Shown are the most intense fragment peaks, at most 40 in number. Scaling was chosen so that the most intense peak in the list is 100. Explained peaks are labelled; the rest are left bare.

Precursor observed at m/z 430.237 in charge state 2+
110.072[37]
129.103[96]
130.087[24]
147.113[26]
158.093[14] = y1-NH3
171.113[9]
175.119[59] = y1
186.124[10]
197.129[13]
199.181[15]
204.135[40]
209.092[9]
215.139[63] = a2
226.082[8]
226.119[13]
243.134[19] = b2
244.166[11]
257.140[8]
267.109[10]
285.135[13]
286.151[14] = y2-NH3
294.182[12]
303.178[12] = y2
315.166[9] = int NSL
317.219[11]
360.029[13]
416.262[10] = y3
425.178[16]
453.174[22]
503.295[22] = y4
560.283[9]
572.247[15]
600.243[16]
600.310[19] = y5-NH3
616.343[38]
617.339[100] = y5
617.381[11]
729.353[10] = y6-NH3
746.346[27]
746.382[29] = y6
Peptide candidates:
1. LENSLQR: 99%
PTMs: none
Formula: C35H62N12O13
Matched intensity: 42%
Bonds covered: 6 of 6
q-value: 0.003
Protein's organism: Mus musculus
Precursor neutral mass: 858.459 Da

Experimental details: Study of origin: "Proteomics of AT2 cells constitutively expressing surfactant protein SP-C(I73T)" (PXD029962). The specimen is from Mus musculus. Recorded for this sample: strain: C57BL/6J; material: isolated lung alveolar type 2 cells; genotype: Sftpc I73T knock-in with Emc3 deletion in AT2 cells (I73T/CreERT;Emc3 flox/flox). Protease used: trypsin. Instrument and fragmentation method: Q Exactive HF, HCD.